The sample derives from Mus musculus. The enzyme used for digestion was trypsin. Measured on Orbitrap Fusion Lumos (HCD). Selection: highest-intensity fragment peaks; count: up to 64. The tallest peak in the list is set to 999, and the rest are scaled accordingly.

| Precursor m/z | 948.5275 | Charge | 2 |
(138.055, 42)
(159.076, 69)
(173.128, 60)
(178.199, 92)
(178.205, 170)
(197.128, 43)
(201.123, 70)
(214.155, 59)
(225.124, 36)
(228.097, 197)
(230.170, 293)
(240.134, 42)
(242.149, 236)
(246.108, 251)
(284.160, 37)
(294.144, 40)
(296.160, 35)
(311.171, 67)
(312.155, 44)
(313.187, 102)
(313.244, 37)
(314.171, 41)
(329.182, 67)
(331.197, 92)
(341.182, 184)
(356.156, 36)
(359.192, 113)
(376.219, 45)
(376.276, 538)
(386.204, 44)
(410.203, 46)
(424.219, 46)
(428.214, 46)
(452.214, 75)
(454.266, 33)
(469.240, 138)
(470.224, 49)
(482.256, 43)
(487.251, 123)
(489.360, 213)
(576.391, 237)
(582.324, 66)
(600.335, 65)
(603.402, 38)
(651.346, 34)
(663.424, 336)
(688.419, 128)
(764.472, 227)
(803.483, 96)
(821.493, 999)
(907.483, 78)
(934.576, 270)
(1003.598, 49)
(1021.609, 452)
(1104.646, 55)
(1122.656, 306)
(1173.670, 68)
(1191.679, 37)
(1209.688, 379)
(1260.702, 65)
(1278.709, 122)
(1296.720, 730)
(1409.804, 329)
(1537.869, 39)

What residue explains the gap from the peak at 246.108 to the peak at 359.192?
It works out to 113.084, which fits leucine or isoleucine (L/I) (residue mass 113.084).

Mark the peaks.
y1 +K[TMT6plex] 376.276, y2 +L 489.360, y3 +S 576.391, y4 +S 663.424, y5 +T 764.472, y6 +G 821.493, y7 +I 934.576, y8 +S 1021.609, y9 +T 1122.656, y10 +S 1209.688, y11 +S 1296.720, y12 +L 1409.804, y13 +Q 1537.869, b2 +TG 159.076, b3 +S 246.108, b4 +L 359.192, b5 +Q 487.251, b6 +L 600.335, y6-H2O 803.483, y8-H2O 1003.598, y9-H2O 1104.646, y10-H2O 1191.679, y11-H2O 1278.709, b3-H2O 228.097, b4-H2O 341.182, b5-H2O 469.240, b5-NH3 470.224, b6-H2O 582.324, a4 331.197, int SL-CO 173.128, int SL 201.123, int LQ-CO 214.155, int LQ 242.149, int SLQ-H2O 311.171, int SLQ 329.182, int GSLQ 386.204, intact tag 230.170

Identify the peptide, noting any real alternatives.
TGSLQLSSTSIGTSSLK[TMT6plex]
Estimated confidence: near certain
Could also be: -

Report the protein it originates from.
Cordon-bleu protein-like 1 (Cobll1, Q3UMF0), residues 382 to 398.

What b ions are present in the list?
b2, b3, b4, b5 and b6.